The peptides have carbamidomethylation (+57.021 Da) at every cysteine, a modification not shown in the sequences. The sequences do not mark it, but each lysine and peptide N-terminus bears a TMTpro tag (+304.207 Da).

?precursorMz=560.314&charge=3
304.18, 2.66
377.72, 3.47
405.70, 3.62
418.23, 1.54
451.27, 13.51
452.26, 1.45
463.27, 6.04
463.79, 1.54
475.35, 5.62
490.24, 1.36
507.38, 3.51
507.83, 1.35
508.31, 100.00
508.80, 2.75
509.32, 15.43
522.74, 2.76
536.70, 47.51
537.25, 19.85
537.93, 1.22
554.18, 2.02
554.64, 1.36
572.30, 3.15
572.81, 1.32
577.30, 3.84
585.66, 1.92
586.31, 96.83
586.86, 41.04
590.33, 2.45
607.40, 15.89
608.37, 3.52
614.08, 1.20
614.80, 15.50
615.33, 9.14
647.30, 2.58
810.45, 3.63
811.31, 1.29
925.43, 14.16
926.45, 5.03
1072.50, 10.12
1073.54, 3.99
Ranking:
1. GEVGYDFVGK, 99%
Mods: only the fixed ones
Calculated monoisotopic mass: 1677.9223 Da
Explained intensity: 75%
From protein: Protein-export membrane protein SecF (secF, A0A291Q488)
Taxon: Streptomyces formicae
Observed mass: 1677.920 Da
Order taken from the database: G1-V3
Matched peaks:
304.18, 2.66 <y3²⁺>
377.72, 3.47 <y4²⁺>
405.70, 3.62 <b5²⁺>
418.23, 1.54 <n/a>
451.27, 13.51 <y1>
452.26, 1.45 <y1 isotope>
463.27, 6.04 <n/a>
463.79, 1.54 <n/a>
475.35, 5.62 <n/a>
490.24, 1.36 <n/a>
507.38, 3.51 <n/a>
507.83, 1.35 <n/a>
508.31, 100.00 <y2>
508.80, 2.75 <n/a>
509.32, 15.43 <n/a>
522.74, 2.76 <n/a>
536.70, 47.51 <b7²⁺>
537.25, 19.85 <n/a>
537.93, 1.22 <n/a>
554.18, 2.02 <n/a>
554.64, 1.36 <n/a>
572.30, 3.15 <b3-H2O>
572.81, 1.32 <n/a>
577.30, 3.84 <b8-H2O²⁺>
585.66, 1.92 <n/a>
586.31, 96.83 <b8²⁺>
586.86, 41.04 <n/a>
590.33, 2.45 <b3>
607.40, 15.89 <y3>
608.37, 3.52 <y3 isotope>
614.08, 1.20 <n/a>
614.80, 15.50 <b9²⁺>
615.33, 9.14 <n/a>
647.30, 2.58 <b4>
810.45, 3.63 <b5>
811.31, 1.29 <b5 isotope>
925.43, 14.16 <b6>
926.45, 5.03 <b6 isotope>
1072.50, 10.12 <b7>
1073.54, 3.99 <b7 isotope>

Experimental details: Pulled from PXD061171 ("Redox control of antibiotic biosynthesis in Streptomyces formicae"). The sample was sourced from Streptomyces formicae. Experimental condition: material: whole-cell biomass; medium: SFM agar; time: 5 days growth. Proteolytic enzyme: trypsin. Acquired on Orbitrap Eclipse with CID. MS2 resolution: low (0.5 m/z tolerance).